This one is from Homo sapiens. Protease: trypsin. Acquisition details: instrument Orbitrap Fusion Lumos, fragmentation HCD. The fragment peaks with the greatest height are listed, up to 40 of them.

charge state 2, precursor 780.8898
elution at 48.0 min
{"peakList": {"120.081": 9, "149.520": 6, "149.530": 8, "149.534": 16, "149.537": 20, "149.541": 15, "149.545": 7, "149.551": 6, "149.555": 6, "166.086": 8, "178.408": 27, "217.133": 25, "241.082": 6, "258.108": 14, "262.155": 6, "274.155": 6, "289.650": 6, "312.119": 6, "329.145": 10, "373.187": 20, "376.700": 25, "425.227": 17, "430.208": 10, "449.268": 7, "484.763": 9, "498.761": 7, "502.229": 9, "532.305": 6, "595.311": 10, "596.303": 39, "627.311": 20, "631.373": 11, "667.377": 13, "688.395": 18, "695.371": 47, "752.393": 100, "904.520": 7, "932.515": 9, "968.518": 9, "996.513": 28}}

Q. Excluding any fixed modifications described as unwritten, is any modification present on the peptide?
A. Yes (a TMTpro tag on the N-terminus and oxidation on M3).

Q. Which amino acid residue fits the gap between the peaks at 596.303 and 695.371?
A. gap=99.068; residue=valine (V); residue mass=99.068

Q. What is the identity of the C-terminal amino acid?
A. Phenylalanine (F).

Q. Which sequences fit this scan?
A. [TMTpro]-GSM[Oxidation]VGPFQEAAF (0.99)

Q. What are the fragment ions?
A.
m/z 120.081: imm(F)
m/z 166.086: y1
m/z 329.145: internal-QEA
m/z 373.187: internal-PFQ
m/z 430.208: internal-GPFQ
m/z 449.268: b2
m/z 502.229: internal-PFQE
m/z 532.305: b3-CH4SO
m/z 596.303: b3
m/z 631.373: b4-CH4SO
m/z 667.377: a4
m/z 688.395: b5-CH4SO
m/z 695.371: b4
m/z 752.393: b5
m/z 932.515: b7-CH4SO
m/z 968.518: a7
m/z 996.513: b7

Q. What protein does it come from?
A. Peptidyl-prolyl cis-trans isomerase NIMA-interacting 4 (PIN4, Q9Y237), residues 88 to 99.